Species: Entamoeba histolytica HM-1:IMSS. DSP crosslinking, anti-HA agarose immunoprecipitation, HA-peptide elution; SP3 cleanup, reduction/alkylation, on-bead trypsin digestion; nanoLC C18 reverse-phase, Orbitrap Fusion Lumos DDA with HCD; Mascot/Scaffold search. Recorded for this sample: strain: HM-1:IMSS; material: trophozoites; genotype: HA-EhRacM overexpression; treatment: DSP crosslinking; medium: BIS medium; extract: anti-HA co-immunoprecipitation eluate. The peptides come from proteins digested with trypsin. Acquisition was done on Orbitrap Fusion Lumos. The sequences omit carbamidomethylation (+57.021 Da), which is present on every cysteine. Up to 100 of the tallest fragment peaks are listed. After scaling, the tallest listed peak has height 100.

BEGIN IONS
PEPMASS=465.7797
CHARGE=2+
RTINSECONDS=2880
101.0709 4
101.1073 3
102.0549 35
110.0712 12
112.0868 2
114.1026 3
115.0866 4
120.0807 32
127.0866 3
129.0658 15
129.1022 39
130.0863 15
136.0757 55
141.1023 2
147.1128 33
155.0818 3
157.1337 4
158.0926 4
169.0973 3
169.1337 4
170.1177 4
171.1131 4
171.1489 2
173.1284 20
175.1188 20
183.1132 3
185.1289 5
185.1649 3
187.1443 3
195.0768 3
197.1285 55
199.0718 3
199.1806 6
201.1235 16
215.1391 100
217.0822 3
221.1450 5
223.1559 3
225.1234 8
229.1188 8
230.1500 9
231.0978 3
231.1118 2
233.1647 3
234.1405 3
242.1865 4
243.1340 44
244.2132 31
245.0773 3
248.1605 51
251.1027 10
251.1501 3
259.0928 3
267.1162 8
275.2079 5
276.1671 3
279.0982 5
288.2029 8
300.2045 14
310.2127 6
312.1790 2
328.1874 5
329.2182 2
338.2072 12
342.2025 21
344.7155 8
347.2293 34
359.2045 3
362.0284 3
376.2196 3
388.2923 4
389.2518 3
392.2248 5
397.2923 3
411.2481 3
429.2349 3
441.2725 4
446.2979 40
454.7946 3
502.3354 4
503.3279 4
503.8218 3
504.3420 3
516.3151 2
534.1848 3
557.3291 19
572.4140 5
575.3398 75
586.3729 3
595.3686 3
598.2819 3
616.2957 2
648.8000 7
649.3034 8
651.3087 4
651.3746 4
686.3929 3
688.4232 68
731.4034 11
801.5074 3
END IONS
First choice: EIIEVVTK - firm
PTMs: none
Formula: C42H75N9O14
Monoisotopic mass: 929.5433 Da
Intensity explained: 58%
Backbone bonds with an ion: 7 of 7
Species: Entamoeba histolytica
Fragment assignments:
imm(K): 101.1073
a1: 102.0549
y1-H2O: 129.1022
y1-NH3: 130.0863
y1: 147.1128
internal-VT-CO: 173.1284
internal-VT-H2O: 183.1132
internal-VT: 201.1235
a2: 215.1391
b2-H2O: 225.1234
internal-EV: 229.1188
y2-H2O: 230.1500
b2: 243.1340
y2: 248.1605
internal-EVV: 328.1874
y3-H2O: 329.2182
b3-H2O: 338.2072
internal-IEV: 342.2025
y6 2+: 344.7155
y3: 347.2293
internal-EVVT: 429.2349
internal-IEVV: 441.2725
y4: 446.2979
y5-H2O: 557.3291
y5: 575.3398
y6: 688.4232
y7: 801.5074